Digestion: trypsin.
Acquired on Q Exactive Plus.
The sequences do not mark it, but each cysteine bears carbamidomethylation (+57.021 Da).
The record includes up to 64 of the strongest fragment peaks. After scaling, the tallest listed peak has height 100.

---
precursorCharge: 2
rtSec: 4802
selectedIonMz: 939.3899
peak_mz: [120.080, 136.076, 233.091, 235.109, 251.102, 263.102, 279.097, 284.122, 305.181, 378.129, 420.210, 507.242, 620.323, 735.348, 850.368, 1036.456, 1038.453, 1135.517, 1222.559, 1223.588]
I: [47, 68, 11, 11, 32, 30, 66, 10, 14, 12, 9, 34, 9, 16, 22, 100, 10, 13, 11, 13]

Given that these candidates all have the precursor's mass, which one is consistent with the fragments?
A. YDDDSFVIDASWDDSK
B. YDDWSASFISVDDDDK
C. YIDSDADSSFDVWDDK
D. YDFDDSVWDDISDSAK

YDFDDSVWDDISDSAK, choice D.

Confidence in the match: 99%
Assignments:
120.080: immonium F
136.076: immonium Y
235.109: int. DF-CO
251.102: a2
263.102: int. DF
279.097: b2
305.181: y3
378.129: int. DFD
420.210: y4
507.242: y5
620.323: y6
735.348: y7
850.368: y8
1036.456: y9
1135.517: y10
1222.559: y11